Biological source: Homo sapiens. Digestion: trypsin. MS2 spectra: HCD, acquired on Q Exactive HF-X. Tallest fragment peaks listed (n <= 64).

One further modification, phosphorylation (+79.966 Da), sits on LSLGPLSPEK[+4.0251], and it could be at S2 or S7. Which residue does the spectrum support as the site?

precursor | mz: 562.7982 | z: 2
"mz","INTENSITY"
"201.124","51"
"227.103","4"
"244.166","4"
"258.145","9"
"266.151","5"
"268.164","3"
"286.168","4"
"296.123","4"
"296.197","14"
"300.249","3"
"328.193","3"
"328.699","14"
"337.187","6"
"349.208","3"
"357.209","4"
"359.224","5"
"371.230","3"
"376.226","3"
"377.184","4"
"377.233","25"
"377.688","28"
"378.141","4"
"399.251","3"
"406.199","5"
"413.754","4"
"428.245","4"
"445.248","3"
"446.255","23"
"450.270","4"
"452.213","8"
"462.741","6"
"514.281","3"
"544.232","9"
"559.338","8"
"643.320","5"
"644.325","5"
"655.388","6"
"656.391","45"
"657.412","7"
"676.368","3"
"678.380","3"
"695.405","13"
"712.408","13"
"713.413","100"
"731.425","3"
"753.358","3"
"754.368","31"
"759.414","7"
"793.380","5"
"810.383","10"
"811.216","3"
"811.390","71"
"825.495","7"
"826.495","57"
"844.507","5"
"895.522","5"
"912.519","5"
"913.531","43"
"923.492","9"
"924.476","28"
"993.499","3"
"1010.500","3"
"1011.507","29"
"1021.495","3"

Placement on S7 fits b2 at 201.124, y6 at 754.368 and y7 at 811.390; placement on S2 does not. The position is S7, as in LSLGPLS[+79.9663]PEK[+4.0251].

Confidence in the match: 99%
What each peak is: b2 = 201.124, internal PE = 227.103, internal SLG = 258.145, internal LGP = 268.164, b3-H2O = 296.197, y6-H3PO4²⁺ = 328.699, y7-H3PO4²⁺ = 357.209, y3-H2O = 359.224, b4 = 371.230, y3 = 377.233, y6²⁺ = 377.688, internal PLS[+79.9663] = 378.141, y7²⁺ = 406.199, y8-H3PO4²⁺ = 413.754, y4-H3PO4 = 446.255, b5-H2O = 450.270, y8²⁺ = 462.741, y4 = 544.232, y5-H3PO4 = 559.338, y6-H3PO4 = 656.391, y7-H3PO4 = 713.413, y6 = 754.368, y7-H2O = 793.380, y7 = 811.390, y8-H3PO4 = 826.495, y9-H3PO4 = 913.531, y8 = 924.476, y9-H2O = 993.499, y9 = 1011.507